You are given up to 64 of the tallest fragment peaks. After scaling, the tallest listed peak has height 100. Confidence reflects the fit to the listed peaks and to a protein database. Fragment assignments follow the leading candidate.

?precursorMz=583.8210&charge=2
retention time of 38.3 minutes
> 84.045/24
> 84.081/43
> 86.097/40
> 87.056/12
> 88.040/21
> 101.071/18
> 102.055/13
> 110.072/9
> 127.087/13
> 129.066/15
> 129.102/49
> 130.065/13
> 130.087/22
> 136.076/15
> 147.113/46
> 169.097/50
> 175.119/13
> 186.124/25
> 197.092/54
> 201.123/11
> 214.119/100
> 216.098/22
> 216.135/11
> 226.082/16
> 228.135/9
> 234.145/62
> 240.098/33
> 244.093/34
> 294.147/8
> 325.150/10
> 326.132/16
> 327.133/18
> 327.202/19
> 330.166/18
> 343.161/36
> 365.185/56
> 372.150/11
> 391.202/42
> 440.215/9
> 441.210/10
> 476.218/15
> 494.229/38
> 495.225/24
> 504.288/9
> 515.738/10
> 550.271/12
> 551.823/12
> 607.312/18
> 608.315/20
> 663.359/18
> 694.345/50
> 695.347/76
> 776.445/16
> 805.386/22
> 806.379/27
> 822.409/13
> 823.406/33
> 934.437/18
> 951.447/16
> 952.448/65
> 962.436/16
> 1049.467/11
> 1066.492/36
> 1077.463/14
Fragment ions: 147.113 = y(1) +K | 294.147 = y(2) +M[+15.9949] | 391.202 = y(3) +P | 504.288 = y(4) +L | 228.135 = b(2) +LN | 550.271 = b(5) +GQH | 663.359 = b(6) +I | 776.445 = b(7) +L | 129.102 = y(1)-H2O | 130.087 = y(1)-NH3 | 327.202 = y(3)-CH4SO | 551.823 = prec-CH4SO++ | 84.045 = immonium Q-NH3 | 84.081 = immonium K-NH3 | 86.097 = immonium L/I | 87.056 = immonium N | 101.071 = immonium Q | 110.072 = immonium H
Shortlist: {"LNGQHILPM[+15.9949]K": "90%"}
Modifications: oxidation on M9; Formula: C51H87N15O14S; Explained intensity: 25%; Neutral mass: 1165.627 Da; Residues the ladder does not order: L1-N2, G3-H5
Another precursor seems to contribute: VNEQSLEMSK, charge 2, m/z 582.78; its peaks: 214.119 = b(2) | 234.145 = y(2) | 343.161 = b(3) | 365.185 = y(3) | 494.229 = y(4) | 607.312 = y(5) | 694.345 = y(6) | 822.409 = y(7) | 951.447 = y(8)

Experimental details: Organism: Segatella baroniae B14. Sample conditions: strain: B14; material: cells; medium: M2-B. Peptides were produced with trypsin as the protease. Fragmentation was carried out by HCD, with Q Exactive HF as the instrument.